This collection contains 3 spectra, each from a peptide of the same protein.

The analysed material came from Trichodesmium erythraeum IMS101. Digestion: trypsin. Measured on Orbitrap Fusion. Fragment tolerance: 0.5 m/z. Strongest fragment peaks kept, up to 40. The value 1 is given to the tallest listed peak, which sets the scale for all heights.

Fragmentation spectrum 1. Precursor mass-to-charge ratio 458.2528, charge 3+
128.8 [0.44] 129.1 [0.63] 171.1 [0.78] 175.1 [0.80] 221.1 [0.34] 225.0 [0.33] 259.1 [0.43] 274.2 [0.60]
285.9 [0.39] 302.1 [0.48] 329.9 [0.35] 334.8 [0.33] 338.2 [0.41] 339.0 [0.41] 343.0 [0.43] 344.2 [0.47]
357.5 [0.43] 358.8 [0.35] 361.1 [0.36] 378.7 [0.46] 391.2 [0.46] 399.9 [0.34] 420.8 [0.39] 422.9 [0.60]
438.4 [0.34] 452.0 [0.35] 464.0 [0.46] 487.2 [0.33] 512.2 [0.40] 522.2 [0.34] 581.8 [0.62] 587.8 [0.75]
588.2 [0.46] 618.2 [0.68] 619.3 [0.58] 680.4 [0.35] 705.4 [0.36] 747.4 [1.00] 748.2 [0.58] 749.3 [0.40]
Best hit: VVADIKETNEVR
Probability: 0.99
Explained peaks:
mz,ion
171.1,a2
175.1,y1
274.2,y2
378.7,b7^2
438.4,y7^2
587.8,y10^2
618.2,y5
747.4,y6
748.2,y6 M+1

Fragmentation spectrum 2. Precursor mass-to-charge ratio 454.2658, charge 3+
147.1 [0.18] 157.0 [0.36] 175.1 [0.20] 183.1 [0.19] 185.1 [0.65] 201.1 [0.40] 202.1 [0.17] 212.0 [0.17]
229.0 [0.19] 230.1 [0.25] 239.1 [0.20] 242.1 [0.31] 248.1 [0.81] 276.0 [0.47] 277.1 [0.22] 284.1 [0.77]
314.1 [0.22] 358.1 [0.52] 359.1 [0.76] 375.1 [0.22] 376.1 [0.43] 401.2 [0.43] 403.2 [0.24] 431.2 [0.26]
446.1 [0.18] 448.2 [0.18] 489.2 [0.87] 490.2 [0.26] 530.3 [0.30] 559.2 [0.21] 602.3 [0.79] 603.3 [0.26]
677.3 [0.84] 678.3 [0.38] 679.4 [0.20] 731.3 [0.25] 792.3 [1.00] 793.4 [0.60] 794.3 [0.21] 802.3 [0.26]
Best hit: IAVFQAEILQTK
Probability: 0.99
Explained peaks:
mz,ion
147.1,y1
157.0,a2
185.1,b2
230.1,y2-H2O
248.1,y2
284.1,b3
376.1,y3
403.2,a4
431.2,b4
448.2,parent-H2O^3
489.2,y4
490.2,y4 M+1
530.3,y9-H2O^2
559.2,b5
602.3,y5
603.3,y5 M+1
731.3,y6
802.3,y7

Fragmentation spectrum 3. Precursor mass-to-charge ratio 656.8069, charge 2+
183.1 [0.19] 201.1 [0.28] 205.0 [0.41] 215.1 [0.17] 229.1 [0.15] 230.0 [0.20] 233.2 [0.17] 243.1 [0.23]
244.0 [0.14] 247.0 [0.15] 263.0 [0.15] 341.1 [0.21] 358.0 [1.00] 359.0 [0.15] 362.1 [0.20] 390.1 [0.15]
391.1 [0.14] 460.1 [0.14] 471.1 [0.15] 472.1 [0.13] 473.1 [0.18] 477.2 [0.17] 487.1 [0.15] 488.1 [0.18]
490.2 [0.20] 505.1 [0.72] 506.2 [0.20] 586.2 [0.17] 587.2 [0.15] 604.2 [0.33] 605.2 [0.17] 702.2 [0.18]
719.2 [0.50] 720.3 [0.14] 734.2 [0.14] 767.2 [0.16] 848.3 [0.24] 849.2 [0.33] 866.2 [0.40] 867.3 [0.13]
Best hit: NDQFVDFIEVS
Probability: 0.99
Explained peaks:
mz,ion
205.0,y2
230.0,b2
341.1,b3-NH3
358.0,b3
359.0,b3 M+1
477.2,a4
487.1,b4-H2O
488.1,b4-NH3
505.1,b4
506.2,b4 M+1
586.2,b5-H2O
604.2,b5
605.2,b5 M+1
702.2,b6-NH3
719.2,b6
720.3,b6 M+1
848.3,b7-H2O
849.2,b7-NH3
866.2,b7
867.3,b7 M+1

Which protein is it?
Uncharacterized protein (Tery_0600, Q118N0).

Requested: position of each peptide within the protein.
IAVFQAEILQTK (169-180), VVADIKETNEVR (190-201), NDQFVDFIEVS (623-633).

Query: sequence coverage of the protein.
35 of its 633 residues (6%).